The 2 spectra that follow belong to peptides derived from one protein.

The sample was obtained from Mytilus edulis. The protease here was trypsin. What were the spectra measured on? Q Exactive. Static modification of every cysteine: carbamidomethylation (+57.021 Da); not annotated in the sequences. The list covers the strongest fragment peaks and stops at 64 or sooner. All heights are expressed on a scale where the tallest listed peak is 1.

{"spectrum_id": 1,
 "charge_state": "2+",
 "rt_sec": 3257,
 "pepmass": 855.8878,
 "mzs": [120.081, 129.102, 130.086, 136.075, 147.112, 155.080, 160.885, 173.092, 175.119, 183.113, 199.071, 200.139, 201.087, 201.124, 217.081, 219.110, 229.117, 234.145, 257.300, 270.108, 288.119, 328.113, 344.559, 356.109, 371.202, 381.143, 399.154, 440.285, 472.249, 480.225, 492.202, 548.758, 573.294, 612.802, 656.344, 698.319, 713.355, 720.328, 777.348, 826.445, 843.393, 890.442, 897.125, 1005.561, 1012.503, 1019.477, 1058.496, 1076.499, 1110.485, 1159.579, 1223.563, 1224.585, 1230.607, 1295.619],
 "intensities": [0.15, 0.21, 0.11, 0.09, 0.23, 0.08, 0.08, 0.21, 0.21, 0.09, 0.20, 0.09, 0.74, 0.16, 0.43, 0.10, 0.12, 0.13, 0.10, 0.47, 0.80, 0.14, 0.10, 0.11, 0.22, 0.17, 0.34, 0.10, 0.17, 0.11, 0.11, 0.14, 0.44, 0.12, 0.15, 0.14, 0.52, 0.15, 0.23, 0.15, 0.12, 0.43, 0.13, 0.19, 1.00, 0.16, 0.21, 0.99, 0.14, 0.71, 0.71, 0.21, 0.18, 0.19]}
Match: AESEAFGELGM[+15.9949]TTHSK
Match confidence: 99%
Fragment ions: {"120.081": "immonium F", "129.102": "y1-H2O", "130.086": "y1-NH3", "147.112": "y1", "173.092": "a2", "199.071": "int(ES-H2O)", "201.087": "b2", "217.081": "int(ES)", "219.110": "int(AF)", "234.145": "y2", "270.108": "b3-H2O", "288.119": "b3", "371.202": "y3", "399.154": "b4-H2O", "472.249": "y4", "573.294": "y5", "713.355": "y7-CH4SO", "720.328": "y6", "777.348": "y7", "890.442": "y8", "1012.503": "y10-CH4SO", "1019.477": "y9", "1058.496": "y10-H2O", "1076.499": "y10", "1223.563": "y11", "1230.607": "y12-CH4SO"}

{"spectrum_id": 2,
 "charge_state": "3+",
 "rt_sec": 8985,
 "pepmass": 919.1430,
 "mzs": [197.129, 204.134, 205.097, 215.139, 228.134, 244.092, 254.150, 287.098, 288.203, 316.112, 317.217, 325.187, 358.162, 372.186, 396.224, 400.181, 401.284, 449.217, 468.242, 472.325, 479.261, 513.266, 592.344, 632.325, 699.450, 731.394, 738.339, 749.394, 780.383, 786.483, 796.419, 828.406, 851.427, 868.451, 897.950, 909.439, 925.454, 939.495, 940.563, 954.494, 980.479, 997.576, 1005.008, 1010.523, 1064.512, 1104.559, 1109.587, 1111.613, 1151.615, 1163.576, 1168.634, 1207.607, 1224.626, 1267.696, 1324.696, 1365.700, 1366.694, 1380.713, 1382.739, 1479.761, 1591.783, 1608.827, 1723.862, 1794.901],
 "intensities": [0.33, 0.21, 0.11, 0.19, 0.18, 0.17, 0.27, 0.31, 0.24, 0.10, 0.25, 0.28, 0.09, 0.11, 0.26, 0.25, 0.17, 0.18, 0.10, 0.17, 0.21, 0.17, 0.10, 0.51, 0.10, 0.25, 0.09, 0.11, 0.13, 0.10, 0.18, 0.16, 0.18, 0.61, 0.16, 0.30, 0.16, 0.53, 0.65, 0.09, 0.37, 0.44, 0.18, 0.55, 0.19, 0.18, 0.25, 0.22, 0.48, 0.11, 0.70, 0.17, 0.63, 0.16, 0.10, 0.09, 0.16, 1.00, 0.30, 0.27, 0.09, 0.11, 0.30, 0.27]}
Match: FGFPVGAATLADEVGVDVAAHVAEDLGK
Match confidence: 90%
Fragment ions: {"197.129": "int(PV)", "204.134": "y2", "205.097": "b2", "215.139": "int(TL)", "228.134": "int(VGA)", "254.150": "int(PVG)", "316.112": "int(ADE)", "317.217": "y3", "325.187": "int(PVGA)", "358.162": "int(EDL)", "396.224": "int(PVGAA)", "449.217": "b4", "632.325": "y6", "731.394": "y7", "851.427": "y8-NH3", "868.451": "y8", "897.950": "y18++", "939.495": "y9", "954.494": "y19++", "1005.008": "y20++", "1010.523": "y10", "1104.559": "y23++", "1109.587": "y11", "1207.607": "y12-NH3", "1224.626": "y12", "1380.713": "y14", "1479.761": "y15", "1591.783": "y16-NH3", "1608.827": "y16", "1723.862": "y17", "1794.901": "y18"}

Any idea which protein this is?
enoyl-CoA hydratase (MEDL_21747, A0A8S3RDS9).

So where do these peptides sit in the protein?
AESEAFGELGMTTHSK (323-338), FGFPVGAATLADEVGVDVAAHVAEDLGK (537-564).

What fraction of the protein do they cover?
Coverage = 44/722 residues = 6%.